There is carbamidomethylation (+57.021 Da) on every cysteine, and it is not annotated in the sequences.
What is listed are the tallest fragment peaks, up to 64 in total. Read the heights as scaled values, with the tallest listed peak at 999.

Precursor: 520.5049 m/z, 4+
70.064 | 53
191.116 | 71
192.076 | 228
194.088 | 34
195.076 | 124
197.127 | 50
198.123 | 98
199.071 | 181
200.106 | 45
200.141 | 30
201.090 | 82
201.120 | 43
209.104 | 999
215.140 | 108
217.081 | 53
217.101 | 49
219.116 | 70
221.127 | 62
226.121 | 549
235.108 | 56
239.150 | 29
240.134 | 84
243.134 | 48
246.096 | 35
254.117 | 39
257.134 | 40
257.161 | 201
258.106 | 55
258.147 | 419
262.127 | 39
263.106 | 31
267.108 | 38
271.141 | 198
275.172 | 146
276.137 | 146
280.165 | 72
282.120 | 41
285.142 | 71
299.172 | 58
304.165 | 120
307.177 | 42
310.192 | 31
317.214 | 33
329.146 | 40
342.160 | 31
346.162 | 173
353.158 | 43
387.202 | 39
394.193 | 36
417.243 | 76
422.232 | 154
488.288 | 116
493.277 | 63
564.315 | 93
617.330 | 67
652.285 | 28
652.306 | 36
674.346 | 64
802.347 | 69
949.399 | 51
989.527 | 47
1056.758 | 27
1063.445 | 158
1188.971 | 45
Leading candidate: AHHFGHDFNPQVQAAFQK
Confidence: secure, 99%
Monoisotopic mass: 2077.9871 Da
Intensity explained: 44%
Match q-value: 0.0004
Residues whose order the peaks leave open: A1-H2, F4-D7, P10-Q13, Q17-K18
Fragment ions: {"P immonium": 70.06, "b2": 209.10, "y2-18": 257.16, "y2-17": 258.15, "QAA internal": 271.14, "y2": 275.17, "VQA internal": 299.17, "b3": 346.16, "y3": 422.23, "y4": 493.28, "y5": 564.32, "b7": 802.35, "b8": 949.40, "b9": 1063.45}

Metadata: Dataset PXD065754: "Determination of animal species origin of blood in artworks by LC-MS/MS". Enzyme used for proteolysis: trypsin. The measurements were made on timsTOF HT.